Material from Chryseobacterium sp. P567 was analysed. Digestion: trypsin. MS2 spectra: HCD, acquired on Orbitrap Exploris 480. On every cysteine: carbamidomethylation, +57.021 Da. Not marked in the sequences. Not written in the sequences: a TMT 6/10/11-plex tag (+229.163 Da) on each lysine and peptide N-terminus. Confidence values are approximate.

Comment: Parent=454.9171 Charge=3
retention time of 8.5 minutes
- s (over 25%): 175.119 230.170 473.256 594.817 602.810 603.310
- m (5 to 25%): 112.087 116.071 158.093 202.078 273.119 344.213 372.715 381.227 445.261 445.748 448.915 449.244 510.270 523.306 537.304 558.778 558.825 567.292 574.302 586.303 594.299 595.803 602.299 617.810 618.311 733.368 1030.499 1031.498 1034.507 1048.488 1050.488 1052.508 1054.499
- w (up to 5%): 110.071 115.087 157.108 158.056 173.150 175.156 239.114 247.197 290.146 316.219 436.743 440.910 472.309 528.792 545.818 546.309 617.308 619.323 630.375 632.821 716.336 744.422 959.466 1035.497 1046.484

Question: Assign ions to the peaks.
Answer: 112.087: imm R-NH3, 157.108: y1-H2O, 158.093: y1-NH3, 175.119: y1, 230.170: cleaved tag, 273.119: y2-NH3, 290.146: y2, 316.219: a1, 344.213: b1, 372.715: y4-NH3²⁺, 381.227: y4²⁺, 436.743: y5-H2O²⁺, 445.261: a2, 445.748: y5²⁺, 448.915: p-H2O³⁺, 449.244: p-NH3³⁺, 472.309: internal-NK, 473.256: b2, 510.270: y6²⁺, 528.792: b5-NH3²⁺, 537.304: b5²⁺, 574.302: a3, 586.303: b6-NH3²⁺, 594.817: b6²⁺, 602.299: b3, 630.375: y3-NH3, 716.336: b4, 744.422: y4-NH3

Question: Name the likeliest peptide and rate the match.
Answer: NEENKDR (0.99)

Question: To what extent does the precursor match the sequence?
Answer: Calculation gives m/z 454.9174, hence an error of -0.7 ppm.

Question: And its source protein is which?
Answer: Ferric siderophore ABC transporter substrate-binding protein (EU348_18870, A0A411DS07, Chryseobacterium indologenes), residues 9 to 15 (other genes whose proteins hold it: 1).